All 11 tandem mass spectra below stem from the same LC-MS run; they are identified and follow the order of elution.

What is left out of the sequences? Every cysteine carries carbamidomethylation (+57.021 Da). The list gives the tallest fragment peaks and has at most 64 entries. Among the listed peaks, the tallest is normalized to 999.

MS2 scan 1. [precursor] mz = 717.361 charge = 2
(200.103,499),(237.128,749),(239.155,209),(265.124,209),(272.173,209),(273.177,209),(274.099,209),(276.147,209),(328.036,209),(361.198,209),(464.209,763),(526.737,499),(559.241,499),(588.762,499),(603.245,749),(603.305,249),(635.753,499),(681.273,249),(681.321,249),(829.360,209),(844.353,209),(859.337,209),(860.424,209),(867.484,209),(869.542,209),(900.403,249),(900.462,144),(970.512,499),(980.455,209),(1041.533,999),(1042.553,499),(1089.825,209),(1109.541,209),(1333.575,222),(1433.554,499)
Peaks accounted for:
272.173  y2 +PR
970.512  y9
1041.533  y10 +A
265.124  b2 +TY
464.209  b4 +QA
Rank 1: TYQAANGTQVQPR
Estimated confidence: 90%
Calculated mass: 1432.7059 Da; Order not fixed by the main ion series: T1-Y2, A5-Q11, P12-R13

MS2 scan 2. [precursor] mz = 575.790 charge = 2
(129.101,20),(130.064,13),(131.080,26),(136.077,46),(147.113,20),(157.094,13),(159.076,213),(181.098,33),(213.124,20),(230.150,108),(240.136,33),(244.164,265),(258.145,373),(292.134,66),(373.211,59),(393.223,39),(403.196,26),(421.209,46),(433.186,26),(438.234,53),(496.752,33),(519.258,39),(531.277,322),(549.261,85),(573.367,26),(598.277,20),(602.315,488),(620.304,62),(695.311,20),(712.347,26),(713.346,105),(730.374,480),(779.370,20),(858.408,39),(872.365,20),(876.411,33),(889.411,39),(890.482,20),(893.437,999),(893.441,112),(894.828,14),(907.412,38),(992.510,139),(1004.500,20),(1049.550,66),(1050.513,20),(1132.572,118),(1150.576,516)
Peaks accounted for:
147.113  y1 +K
244.164  y2 +P
373.211  y3 +E
531.277  y5 +GT
602.315  y6 +A
730.374  y7 +Q
893.437  y8 +Y
992.510  y9 +V
496.752  y9(2+)
159.076  b2 +TG
258.145  b3 +V
421.209  b4 +Y
549.261  b5 +Q
620.304  b6 +A
907.412  b9 +GTE
129.101  y1-18
713.346  y7-17
876.411  y8-17
240.136  b3-18
403.196  b4-18
889.411  b9-18
131.080  a2
230.150  a3
1150.576  precursor
136.077  Imm-Y
Rank 1: TGVYQAGTEPK
Estimated confidence: 99%
Calculated mass: 1149.5666 Da; Order not fixed by the main ion series: T1-G2, G7-T8

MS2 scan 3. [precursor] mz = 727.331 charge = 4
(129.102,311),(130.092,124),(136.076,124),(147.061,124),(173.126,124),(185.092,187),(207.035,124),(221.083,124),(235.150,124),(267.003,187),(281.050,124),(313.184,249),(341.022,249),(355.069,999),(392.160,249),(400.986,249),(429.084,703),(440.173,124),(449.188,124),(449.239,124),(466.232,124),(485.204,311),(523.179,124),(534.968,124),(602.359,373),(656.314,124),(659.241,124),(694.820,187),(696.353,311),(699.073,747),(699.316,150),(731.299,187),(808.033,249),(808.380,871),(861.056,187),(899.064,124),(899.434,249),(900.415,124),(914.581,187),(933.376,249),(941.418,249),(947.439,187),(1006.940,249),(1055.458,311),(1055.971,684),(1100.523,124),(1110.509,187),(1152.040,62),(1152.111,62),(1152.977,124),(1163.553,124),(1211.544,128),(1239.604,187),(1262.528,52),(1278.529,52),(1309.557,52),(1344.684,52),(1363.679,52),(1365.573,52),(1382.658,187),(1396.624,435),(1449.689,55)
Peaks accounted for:
602.359  y6
947.439  y9 +DDD
1110.509  y10 +Y
941.418  y17(2+)
1006.940  y18(2+) +M
1055.458  y19(2+) +P
808.033  y22(3+) +PSK
899.064  y25(3+) +DGT
1396.624  y26(2+) +P
485.204  b6
1211.544  b13
1152.977  b22(2+)
129.102  y1-18
1309.557  b14-17
313.184  int PSK
136.076  Imm-Y
Rank 1: GGPDGTPSKPMADDENVKYDDDPVTGTK
Estimated confidence: 90%
Calculated mass: 2905.2924 Da; Order not fixed by the main ion series: D4-T6, P7-K9, A12-D13, D14-K18, P23-K28

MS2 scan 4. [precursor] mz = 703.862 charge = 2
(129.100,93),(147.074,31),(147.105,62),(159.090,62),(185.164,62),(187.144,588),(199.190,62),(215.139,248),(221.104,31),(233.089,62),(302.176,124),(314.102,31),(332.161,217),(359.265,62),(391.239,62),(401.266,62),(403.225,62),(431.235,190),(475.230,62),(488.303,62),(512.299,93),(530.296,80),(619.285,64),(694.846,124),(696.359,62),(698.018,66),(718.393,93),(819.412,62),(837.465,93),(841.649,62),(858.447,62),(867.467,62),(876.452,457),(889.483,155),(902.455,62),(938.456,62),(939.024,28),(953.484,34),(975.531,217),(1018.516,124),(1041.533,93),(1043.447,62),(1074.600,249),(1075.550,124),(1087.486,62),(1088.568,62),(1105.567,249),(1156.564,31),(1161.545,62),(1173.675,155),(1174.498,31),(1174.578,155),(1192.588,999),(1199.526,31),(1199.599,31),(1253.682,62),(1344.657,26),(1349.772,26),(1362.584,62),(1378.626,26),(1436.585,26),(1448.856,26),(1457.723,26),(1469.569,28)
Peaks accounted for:
359.265  y3 +IVK
488.303  y4 +E
889.483  y7 +TWN
1018.516  y8 +E
1105.567  y9 +S
1192.588  y10 +S
215.139  b2 +TI
302.176  b3 +S
619.285  b6 +SET
1161.545  b10
1174.578  y10-18
187.144  a2
694.846  precursor-18(2+)
159.090  Imm-W
Rank 1: TISSETWNEIVK
Estimated confidence: 99%
Calculated mass: 1405.7089 Da; Order not fixed by the main ion series: T1-I2, W7-N8, V11-K12

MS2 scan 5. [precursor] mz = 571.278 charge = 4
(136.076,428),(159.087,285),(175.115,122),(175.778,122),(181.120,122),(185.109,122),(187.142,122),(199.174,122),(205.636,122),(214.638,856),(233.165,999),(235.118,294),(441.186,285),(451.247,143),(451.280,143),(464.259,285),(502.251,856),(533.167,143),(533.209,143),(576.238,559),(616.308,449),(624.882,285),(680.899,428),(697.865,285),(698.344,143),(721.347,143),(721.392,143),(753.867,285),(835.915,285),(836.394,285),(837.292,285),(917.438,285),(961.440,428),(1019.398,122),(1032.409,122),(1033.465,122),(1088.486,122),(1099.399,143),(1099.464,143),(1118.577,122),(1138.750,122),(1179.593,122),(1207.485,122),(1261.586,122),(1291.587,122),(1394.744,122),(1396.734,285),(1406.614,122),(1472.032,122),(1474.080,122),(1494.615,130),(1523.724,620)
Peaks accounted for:
214.638  y3(2+) +PRR
502.251  y8(2+)
616.308  y10(2+) +ID
1523.724  y12 +EY
835.915  y13(2+) +F
917.438  y14(2+) +Y
1033.465  b8-18
1261.586  b10-18
233.165  a2
576.238  int PHPED
136.076  Imm-Y
Rank 1: IFTSYFEYIDPHPEDPRR
Estimated confidence: 90%
Calculated mass: 2281.0804 Da; Order not fixed by the main ion series: I1-S4, E7-Y8, I9-D10, P11-D15, P16-R18

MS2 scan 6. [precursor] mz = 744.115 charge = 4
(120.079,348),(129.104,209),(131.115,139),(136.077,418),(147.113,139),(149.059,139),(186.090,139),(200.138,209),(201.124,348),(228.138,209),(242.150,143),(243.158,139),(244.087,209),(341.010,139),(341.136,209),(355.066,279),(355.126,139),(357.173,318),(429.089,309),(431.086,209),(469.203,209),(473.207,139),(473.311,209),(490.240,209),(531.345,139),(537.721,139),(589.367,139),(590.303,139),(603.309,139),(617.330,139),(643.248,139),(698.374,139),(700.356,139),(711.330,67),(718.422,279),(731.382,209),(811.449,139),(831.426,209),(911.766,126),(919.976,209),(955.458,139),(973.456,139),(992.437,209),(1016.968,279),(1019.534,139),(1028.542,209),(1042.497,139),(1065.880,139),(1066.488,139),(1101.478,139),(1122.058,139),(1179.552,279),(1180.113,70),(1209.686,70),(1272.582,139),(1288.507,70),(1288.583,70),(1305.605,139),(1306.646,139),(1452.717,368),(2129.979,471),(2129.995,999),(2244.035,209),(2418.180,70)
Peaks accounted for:
147.113  y1 +K
473.311  y5
831.426  y8 +GWD
973.456  y17(2+)
1016.968  y18(2+) +S
2129.979  y19 +P
1122.058  y20(2+) +I
242.150  b2 +IQ
357.173  b3 +D
617.330  b5 +FL
731.382  b6 +N
1028.542  b9 +IPS
129.104  y1-18
120.079  Imm-F
Rank 1: IQDFLNIPSCDNLRDHGFGWDGGVLK
Estimated confidence: 90%
Calculated mass: 2972.4239 Da; Order not fixed by the main ion series: I1-Q2, F4-L5, C10-F18, G19-D21, G22-L25

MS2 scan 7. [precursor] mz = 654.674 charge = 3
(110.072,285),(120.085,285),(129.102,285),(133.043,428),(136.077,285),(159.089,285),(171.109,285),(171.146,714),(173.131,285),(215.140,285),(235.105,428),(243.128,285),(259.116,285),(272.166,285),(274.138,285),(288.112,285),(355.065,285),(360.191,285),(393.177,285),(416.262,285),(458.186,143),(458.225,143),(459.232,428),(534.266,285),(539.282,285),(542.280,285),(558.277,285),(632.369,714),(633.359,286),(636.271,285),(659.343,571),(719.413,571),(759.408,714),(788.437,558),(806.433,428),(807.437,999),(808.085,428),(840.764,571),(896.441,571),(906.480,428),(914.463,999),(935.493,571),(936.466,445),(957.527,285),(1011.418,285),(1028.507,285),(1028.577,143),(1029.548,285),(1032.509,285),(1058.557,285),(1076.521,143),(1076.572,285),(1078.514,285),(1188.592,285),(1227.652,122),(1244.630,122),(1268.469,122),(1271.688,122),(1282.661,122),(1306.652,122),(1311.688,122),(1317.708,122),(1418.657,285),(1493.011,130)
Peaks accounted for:
632.369  y6
719.413  y7 +S
806.433  y8 +S
935.493  y9 +E
1306.652  y12 +EEI
896.441  y17(2+)
171.109  b2 +LG
272.166  b3 +T
458.225  b5 +AD
914.463  b9
788.437  y8-18
459.232  y9-18(2+)
539.282  b6-18
Rank 1: LGTADVVEEIESSGSTIVR
Estimated confidence: 99%
Calculated mass: 1960.9953 Da; Order not fixed by the main ion series: L1-G2, A4-D5, G14-R19

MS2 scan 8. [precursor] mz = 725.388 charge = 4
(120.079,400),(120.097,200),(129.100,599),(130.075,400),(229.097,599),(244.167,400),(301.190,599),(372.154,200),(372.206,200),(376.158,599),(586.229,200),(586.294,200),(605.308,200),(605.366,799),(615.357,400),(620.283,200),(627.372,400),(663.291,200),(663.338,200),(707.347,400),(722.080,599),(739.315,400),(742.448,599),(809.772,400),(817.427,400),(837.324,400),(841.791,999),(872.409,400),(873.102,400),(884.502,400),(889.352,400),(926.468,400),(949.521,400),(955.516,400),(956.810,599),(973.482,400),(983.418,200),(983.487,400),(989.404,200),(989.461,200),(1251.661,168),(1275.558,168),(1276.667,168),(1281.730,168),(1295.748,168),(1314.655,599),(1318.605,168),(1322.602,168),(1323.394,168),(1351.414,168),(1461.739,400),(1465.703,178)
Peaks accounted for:
244.167  y2 +PK
301.190  y3 +G
742.448  y7
605.366  y11(2+)
722.080  y20(3+)
841.791  y23(3+) +PFD
229.097  b2 +NN
376.158  b3 +F
620.283  b5 +PF
120.079  Imm-F
Rank 1: NNFPFDPSKVDLLSDPKELIQLSGPK
Estimated confidence: 90%
Calculated mass: 2897.5175 Da; Order not fixed by the main ion series: P4-F5, P7-D15, P16-L19, I20-S23, P25-K26

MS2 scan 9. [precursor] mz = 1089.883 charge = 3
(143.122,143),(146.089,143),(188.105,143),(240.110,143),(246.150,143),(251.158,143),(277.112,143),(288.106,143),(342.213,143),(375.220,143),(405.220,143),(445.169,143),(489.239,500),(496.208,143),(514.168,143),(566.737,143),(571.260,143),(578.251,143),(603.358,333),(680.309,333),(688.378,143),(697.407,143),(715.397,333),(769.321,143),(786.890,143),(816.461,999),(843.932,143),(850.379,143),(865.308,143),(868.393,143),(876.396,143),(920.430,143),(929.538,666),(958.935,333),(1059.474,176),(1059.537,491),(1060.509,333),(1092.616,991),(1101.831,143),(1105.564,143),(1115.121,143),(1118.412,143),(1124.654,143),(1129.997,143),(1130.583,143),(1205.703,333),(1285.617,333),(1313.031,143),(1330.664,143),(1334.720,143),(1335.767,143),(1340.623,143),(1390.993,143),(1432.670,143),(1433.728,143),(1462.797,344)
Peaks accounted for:
489.239  y4
715.397  y6 +LL
816.461  y7 +T
929.538  y8 +I
1092.616  y9 +Y
1205.703  y10 +L
603.358  y10(2+)
1462.797  y12 +EQ
1285.617  b11
1432.670  b12 +F
697.407  y6-18
958.935  b17-18(2+)
Rank 1: YNTSTLHLEPEFNTSAEQLYITLLDQAR
Estimated confidence: 90%
Calculated mass: 3266.6095 Da; Order not fixed by the main ion series: Y1-E11, N13-A16, E17-Q18, D25-R28

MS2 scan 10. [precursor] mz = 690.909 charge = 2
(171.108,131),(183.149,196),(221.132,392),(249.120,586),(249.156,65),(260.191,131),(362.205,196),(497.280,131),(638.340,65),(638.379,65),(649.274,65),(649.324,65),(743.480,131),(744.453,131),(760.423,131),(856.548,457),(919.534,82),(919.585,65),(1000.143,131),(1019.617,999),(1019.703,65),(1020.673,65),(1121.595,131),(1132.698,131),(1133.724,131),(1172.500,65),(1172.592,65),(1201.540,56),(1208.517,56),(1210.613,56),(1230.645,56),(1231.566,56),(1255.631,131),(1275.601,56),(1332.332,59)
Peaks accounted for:
743.480  y6
856.548  y7 +L
1019.617  y8 +Y
1132.698  y9 +L
249.120  b2 +TF
362.205  b3 +L
221.132  a2
Rank 1: TFLYLEQLILK
Estimated confidence: 90%
Calculated mass: 1379.8064 Da; Order not fixed by the main ion series: T1-F2, E6-K11

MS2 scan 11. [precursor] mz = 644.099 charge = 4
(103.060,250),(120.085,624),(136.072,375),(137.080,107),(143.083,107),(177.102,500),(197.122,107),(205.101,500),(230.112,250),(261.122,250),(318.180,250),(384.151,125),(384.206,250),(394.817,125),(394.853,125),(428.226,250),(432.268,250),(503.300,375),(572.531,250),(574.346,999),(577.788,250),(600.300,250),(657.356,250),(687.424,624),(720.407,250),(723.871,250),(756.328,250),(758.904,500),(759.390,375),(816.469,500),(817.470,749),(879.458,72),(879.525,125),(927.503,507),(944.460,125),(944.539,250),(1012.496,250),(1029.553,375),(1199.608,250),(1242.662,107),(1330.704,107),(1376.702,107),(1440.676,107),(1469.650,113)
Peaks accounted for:
503.300  y4
574.346  y5 +A
687.424  y6 +I
816.469  y7 +E
944.539  y8 +Q
205.101  b2 +GF
318.180  b3 +I
1012.496  b9
758.904  b14(2+)
879.458  b16(2+) +IQ
927.503  y8-17
177.102  a2
143.083  int AA
Rank 1: GFIILDHTDKYAAAIQEIAGWIK
Estimated confidence: 90%
Calculated mass: 2572.3690 Da; Order not fixed by the main ion series: G1-F2, I4-D9, K10-A14, G20-K23

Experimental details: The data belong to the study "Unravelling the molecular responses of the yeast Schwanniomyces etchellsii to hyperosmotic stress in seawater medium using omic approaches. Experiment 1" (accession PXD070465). Conditions of this sample: organism: Schwanniomyces etchellsii; strain: CECT 11406; material: yeast cells. Proteins were proteolysed with trypsin. The data come from TripleTOF 6600+.